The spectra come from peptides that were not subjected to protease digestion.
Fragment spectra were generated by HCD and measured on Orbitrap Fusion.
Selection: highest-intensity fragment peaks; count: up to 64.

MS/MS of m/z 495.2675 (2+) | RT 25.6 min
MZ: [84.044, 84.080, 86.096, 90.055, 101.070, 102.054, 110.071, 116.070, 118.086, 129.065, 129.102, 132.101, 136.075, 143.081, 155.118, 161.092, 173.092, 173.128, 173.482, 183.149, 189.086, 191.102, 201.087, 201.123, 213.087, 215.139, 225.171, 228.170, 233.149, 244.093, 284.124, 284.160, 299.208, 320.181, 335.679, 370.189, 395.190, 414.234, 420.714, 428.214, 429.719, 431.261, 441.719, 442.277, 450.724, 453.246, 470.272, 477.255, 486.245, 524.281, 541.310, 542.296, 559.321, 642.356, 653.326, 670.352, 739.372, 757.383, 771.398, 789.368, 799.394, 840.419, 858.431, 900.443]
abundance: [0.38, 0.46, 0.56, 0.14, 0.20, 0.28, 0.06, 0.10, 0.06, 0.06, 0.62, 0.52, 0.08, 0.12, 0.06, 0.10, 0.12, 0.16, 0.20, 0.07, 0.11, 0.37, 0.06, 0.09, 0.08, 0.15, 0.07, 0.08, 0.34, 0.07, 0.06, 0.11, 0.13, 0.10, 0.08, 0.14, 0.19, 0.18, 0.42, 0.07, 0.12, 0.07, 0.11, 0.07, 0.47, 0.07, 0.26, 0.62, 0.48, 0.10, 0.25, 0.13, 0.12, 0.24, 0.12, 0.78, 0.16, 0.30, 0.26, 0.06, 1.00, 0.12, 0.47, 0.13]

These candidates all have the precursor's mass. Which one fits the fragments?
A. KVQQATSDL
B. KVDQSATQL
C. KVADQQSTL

The answer is C. Number of matched b and y ions: 4 for A, 4 for B and 12 for C.

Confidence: very high
Peak identities:
84.044	imm. Q-NH3
84.080	imm. K-NH3
86.096	imm. L/I
101.070	imm. Q
132.101	y1
215.139	y2-H2O
228.170	b2
233.149	y2
299.208	b3
320.181	y3
335.679	b6^2
370.189	b7-H2O^2
414.234	b4
420.714	b8-H2O^2
429.719	b8^2
524.281	b5-H2O
542.296	b5
642.356	a6
653.326	b6-NH3
670.352	b6
739.372	b7-H2O
757.383	b7
840.419	b8-H2O
858.431	b8
Probable second peptide in the scan: RLAEAEETA/2 at m/z 495.25, with y1 90.055, y2 191.102, b4 470.272, b5 541.310, b7 799.394, b8 900.443